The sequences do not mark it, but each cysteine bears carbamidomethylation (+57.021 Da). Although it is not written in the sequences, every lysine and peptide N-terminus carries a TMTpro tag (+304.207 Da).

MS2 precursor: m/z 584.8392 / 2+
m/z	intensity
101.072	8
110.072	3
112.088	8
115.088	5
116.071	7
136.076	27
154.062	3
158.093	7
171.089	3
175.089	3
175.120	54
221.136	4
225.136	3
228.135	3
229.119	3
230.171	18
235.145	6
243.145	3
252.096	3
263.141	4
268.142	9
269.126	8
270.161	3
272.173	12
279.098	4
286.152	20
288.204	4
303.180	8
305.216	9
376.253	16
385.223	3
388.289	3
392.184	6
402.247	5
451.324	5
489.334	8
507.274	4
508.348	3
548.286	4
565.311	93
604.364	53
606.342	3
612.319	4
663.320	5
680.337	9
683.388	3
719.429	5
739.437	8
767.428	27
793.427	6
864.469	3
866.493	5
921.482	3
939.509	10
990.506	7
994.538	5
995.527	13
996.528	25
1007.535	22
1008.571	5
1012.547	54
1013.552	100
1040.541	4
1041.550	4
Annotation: 101.072 -> immonium Q; 112.088 -> immonium R-NH3; 136.076 -> immonium Y; 158.093 -> y1-NH3; 175.120 -> y1; 228.135 -> internal VQ; 229.119 -> internal ID; 235.145 -> internal YV-CO; 263.141 -> internal YV; 279.098 -> internal DY; 286.152 -> y2-NH3; 303.180 -> y2; 305.216 -> whole tag; 376.253 -> b1; 385.223 -> y3-NH3; 392.184 -> internal IDY; 402.247 -> y3; 489.334 -> b2; 548.286 -> y4-NH3; 565.311 -> y4; 604.364 -> b3; 680.337 -> y5; 739.437 -> a4; 767.428 -> b4; 793.427 -> y6; 866.493 -> b5
Proposed sequence: AIDYVQR (very strong)
Monoisotopic mass: 1167.6573 Da
Matched intensity: 52%
Cleavages seen: 6 of 6
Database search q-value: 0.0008
Order taken from the database: none

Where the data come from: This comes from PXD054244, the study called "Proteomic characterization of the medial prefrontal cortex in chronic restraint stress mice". Material from Mus musculus was analysed. The sample: material: medial prefrontal cortex. Digested with trypsin. Acquisition was done on Orbitrap Fusion Lumos.